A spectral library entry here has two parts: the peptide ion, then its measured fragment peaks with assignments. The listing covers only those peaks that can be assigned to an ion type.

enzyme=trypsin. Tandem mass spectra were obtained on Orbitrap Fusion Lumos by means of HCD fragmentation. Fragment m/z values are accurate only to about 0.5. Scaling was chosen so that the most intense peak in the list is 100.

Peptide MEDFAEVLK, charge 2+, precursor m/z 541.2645
233.2	49	a2
260.4	14	y2
261.2	25	b2
348.2	4	a3
359.3	13	y3
376.2	15	b3
377.2	3	b3 M+1
411.3	3	y7²⁺
488.4	10	y4
489.3	3	y4 M+1
559.4	20	y5
560.4	7	y5 M+1
706.5	27	y6
707.5	11	y6 M+1
821.5	100	y7
932.5	11	y8-H2O
950.5	65	y8
951.5	37	y8 M+1
Reliability: 0.99

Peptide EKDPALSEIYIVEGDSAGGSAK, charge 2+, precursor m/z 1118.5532
240.1	16	b2-H2O
355.2	16	b3-H2O
373.2	38	b3
419.3	25	y5
490.3	15	y6
523.3	16	b5-H2O
541.3	10	b5
577.4	45	y7
578.3	10	y7 M+1
636.4	22	b6-H2O
654.4	24	b6
655.4	11	b6 M+1
741.4	10	b7
749.4	54	y9
750.5	19	y9 M+1
852.5	13	b8-H2O
860.5	13	y10-H2O
870.5	14	b8
878.4	61	y10
879.4	24	y10 M+1
932.8	22	y19²⁺
965.6	14	b9-H2O
977.5	80	y11
978.5	41	y11 M+1
983.6	20	b9
984.5	11	b9 M+1
1090.6	58	y12
1091.5	29	y12 M+1
1109.9	37	p-H2O²⁺
1146.7	17	b10
1147.6	10	b10 M+1
1253.7	100	y13
1254.6	62	y13 M+1
1259.7	11	b11
1358.8	10	b12
1366.8	43	y14
1367.8	32	y14 M+1
1495.8	30	y15
1496.8	21	y15 M+1
1582.9	82	y16
1583.9	68	y16 M+1
1696.0	27	y17
1696.9	25	y17 M+1
1864.1	35	y19
1865.0	35	y19 M+1
Reliability: 0.99

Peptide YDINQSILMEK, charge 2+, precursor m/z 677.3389
251.1	23	a2
258.1	22	y2-H2O
276.2	19	y2
279.1	54	b2
407.2	35	y3
520.3	39	y4
521.3	11	y4 M+1
617.3	13	b5-NH3
633.5	18	y5
634.4	21	b5
720.4	54	y6
848.5	24	y7
849.4	14	y7 M+1
945.5	22	y8-NH3
946.4	11	y8-NH3 M+1
962.5	100	y8
963.6	32	y8 M+1
1075.7	27	y9
1076.6	12	y9 M+1
1173.6	12	y10-NH3
1190.7	17	y10
1191.7	16	y10 M+1
Reliability: 0.99

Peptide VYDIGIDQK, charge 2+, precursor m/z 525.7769
235.1	67	a2
263.2	24	b2
275.2	26	y2
390.3	33	y3
560.3	47	y5
673.5	36	y6
788.5	100	y7
789.5	57	y7 M+1
904.4	19	b8
951.5	40	y8
952.5	19	y8 M+1
Reliability: 0.99